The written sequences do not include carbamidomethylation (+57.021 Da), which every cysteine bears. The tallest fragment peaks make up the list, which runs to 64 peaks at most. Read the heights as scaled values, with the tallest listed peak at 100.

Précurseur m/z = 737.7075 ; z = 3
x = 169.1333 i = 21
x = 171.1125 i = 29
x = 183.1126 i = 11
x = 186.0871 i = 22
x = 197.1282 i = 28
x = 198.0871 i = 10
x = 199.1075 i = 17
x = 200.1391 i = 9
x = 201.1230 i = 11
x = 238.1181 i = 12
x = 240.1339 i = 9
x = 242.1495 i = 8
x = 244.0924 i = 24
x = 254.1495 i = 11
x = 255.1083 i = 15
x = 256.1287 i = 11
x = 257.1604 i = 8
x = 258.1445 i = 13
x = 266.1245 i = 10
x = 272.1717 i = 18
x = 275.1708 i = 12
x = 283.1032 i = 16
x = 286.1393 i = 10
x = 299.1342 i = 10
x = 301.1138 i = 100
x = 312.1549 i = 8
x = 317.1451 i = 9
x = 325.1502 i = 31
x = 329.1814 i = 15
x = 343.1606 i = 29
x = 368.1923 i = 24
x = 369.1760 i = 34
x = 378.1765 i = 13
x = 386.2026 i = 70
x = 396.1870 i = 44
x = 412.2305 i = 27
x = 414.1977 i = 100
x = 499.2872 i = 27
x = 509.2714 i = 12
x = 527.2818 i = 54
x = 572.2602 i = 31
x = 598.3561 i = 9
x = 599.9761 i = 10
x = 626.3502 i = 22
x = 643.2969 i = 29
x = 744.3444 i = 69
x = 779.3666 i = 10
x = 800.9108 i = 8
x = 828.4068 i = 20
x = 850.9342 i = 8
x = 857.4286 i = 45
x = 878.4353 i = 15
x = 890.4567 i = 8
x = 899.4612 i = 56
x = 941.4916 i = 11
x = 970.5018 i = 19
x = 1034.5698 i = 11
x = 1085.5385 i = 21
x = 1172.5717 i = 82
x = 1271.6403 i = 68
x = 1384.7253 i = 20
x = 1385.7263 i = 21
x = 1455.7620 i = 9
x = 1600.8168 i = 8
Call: GAGDLPTGSAIVSDIITACHQK (firm)
Modified residues: only the fixed ones
Monoisotopic mass: 2210.1001 Da
Error: +0.2 ppm
Intensity explained: 71%
Bond coverage: 15 of 21
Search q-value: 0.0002
Precursor neutral mass: 2210.101 Da
Peaks accounted for:
ion	m/z
int PT-CO	171.1125
b3	186.0871
int PT	199.1075
int PTG-H2O	238.1181
int AGD	244.0924
int PTG	256.1287
y2-H2O	257.1604
y2-NH3	258.1445
int HQ	266.1245
y2	275.1708
b4-H2O	283.1032
int GDL	286.1393
b4	301.1138
int TGSA	317.1451
int GSAI	329.1814
int PTGS	343.1606
a5	386.2026
b5-H2O	396.1870
y3	412.2305
b5	414.1977
int PTGSAI	527.2818
y4	572.2602
y5	643.2969
y6	744.3444
y16++	850.9342
y7	857.4286
y17-H2O++	890.4567
y17++	899.4612
y9	1085.5385
y10	1172.5717
y11	1271.6403
y12	1384.7253
y12 M+1	1385.7263
y13	1455.7620

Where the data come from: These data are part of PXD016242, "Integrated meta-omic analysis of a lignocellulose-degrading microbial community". Sample details: organism: SEM1b microbial consortium (Ruminiclostridium thermocellum, Coprothermobacter proteolyticus, Methanothermobacter thermautotrophicus and others); material: cells from culture; medium: spruce cellulose medium; time: 13 h. The proteins were cleaved with trypsin. The peptide ions were fragmented by HCD; the mass spectrometer was Q Exactive.